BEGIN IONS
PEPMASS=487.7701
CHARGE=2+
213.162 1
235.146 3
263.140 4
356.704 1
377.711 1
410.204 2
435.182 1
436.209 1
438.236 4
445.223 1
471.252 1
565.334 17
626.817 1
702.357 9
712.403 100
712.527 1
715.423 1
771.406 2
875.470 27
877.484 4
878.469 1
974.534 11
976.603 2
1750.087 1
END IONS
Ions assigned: y4 565.334 | y5 712.403 | y5++ 356.704 | y6 875.470 | y6++ 438.236 | b2 263.140 | b3 410.204 | b5 771.406 | a2 235.146 | p 974.534
First choice: VYFFK(hib)GK
Match confidence: highly likely, 85%
Modifications: hydroxyisobutyrylation on K5
Molecular formula: C50H71N9O11
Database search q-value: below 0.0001
Order not shown by the fragments: F4-K5, G6-K7

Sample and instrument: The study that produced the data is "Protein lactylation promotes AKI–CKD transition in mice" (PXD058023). Sample origin: Mus musculus. The sample: material: kidney. Digestion protease: trypsin. Instrument of acquisition: timsTOF Pro. The peak lists were processed by MaxQuant, which moves fragments of known charge to their 1+ m/z.